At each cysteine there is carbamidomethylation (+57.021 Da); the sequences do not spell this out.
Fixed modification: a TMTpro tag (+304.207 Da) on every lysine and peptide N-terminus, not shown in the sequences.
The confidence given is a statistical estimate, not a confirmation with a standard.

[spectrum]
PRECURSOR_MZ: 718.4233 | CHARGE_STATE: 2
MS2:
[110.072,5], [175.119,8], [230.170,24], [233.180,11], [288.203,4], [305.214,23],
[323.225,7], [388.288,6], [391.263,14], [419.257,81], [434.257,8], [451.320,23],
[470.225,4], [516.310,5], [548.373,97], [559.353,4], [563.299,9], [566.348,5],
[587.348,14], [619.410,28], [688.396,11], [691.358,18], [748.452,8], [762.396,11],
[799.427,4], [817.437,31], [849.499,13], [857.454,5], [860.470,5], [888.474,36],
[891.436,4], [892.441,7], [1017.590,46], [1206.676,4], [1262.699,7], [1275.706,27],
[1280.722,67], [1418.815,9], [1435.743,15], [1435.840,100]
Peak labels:
451.320 → y1 +K
548.373 → y2 +P
619.410 → y3 +A
748.452 → y4 +E
849.499 → y5 +T
1017.590 → y7 +PA
419.257 → b1 +N
516.310 → b2 +P
587.348 → b3 +A
688.396 → b4 +T
817.437 → b5 +E
888.474 → b6 +A
799.427 → b5-H2O
391.263 → a1
559.353 → a3
860.470 → a6
1435.840 → parent
470.225 → internal PATEA
305.214 → tag ion
Possible sequences:
1. NPATEAPK [99%]
Modified residues: only the fixed ones
Calculated monoisotopic mass: 1434.8328 Da
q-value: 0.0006
Organism: Python bivittatus
Measured neutral mass: 1434.832 Da
Residues the ladder does not order: none

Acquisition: This one is from Python bivittatus. The sample: material: heart ventricle tissue; mixed: pooled feeding timepoints (TMT multiplex). Cleavage enzyme: trypsin. Instrument = Q Exactive HF-X. The peak lists were processed by MaxQuant, which moves fragments of known charge to their 1+ m/z.